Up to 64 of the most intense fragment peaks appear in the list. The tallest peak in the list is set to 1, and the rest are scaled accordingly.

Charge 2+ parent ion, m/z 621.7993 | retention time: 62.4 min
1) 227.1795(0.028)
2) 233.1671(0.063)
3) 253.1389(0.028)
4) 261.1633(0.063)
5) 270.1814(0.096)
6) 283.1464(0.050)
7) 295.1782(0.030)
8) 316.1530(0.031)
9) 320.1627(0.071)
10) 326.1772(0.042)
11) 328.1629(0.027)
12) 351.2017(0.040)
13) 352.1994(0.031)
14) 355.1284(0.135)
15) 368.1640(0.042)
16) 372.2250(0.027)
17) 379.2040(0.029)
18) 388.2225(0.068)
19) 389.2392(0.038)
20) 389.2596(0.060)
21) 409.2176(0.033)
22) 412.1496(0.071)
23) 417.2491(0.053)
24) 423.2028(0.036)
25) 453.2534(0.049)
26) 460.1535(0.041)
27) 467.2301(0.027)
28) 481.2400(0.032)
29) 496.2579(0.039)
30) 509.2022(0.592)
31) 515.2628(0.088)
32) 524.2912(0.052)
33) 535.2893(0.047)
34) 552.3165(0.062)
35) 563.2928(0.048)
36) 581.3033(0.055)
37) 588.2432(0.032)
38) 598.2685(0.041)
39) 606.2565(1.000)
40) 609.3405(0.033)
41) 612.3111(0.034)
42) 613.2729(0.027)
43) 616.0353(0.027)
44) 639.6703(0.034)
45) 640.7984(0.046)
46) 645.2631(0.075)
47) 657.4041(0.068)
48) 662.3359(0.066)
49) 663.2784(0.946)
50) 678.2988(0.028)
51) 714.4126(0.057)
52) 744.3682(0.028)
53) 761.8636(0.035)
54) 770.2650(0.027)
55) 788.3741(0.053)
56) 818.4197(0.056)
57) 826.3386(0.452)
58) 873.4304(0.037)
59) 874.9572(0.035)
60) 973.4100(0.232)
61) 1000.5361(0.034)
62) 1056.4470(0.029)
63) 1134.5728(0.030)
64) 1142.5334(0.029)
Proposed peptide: GVLFYGPPGC(triox)GK - fairly high, 85%
PTMs: trioxidation on C10; Elemental formula: C56H83N13O17S; Precursor error: +7.2 ppm; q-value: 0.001; From protein: Transitional endoplasmic reticulum ATPase (VCP, P55072); Taxon: Homo sapiens; Residues the ladder does not order: G1-L3, C10-K12
Assignments:
m/z 606.2565: y6
m/z 663.2784: y7
m/z 509.2022: y5
m/z 826.3386: y8
m/z 973.4100: y9
m/z 355.1284: y3
m/z 270.1814: b3
m/z 412.1496: y4
m/z 417.2491: b4
m/z 460.1535: int PPGC(triox)G

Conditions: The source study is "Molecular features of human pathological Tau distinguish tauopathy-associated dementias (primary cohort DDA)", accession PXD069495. The origin of the sample is Homo sapiens. The protease used was trypsin. The peptides were measured on timsTOF Pro.